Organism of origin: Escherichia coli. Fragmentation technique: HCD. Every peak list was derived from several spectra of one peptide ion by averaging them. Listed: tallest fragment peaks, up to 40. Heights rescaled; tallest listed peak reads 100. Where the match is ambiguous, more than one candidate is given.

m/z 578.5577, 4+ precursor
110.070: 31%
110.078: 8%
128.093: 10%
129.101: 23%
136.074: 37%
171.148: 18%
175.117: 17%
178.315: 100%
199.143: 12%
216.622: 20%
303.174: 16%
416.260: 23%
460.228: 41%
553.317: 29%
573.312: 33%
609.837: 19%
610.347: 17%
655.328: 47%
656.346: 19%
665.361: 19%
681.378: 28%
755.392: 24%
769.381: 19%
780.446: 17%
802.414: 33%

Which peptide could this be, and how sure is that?
1. RM(+15.99)GVITQYQSHTLVQHIQR, confident

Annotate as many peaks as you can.
175.12 = y1; 303.17 = y2; 416.26 = y3; 553.32 = y4; 681.38 = y5; 780.45 = y6; 609.84 = y10(2+); 755.39 = y12(2+); 460.23 = b4; 573.31 = b5; 802.41 = b7; 665.36 = y11-17(2+); 656.35 = b6-18; 110.07 = imm H; 136.07 = imm Y; 610.35 = y10(2+) iso1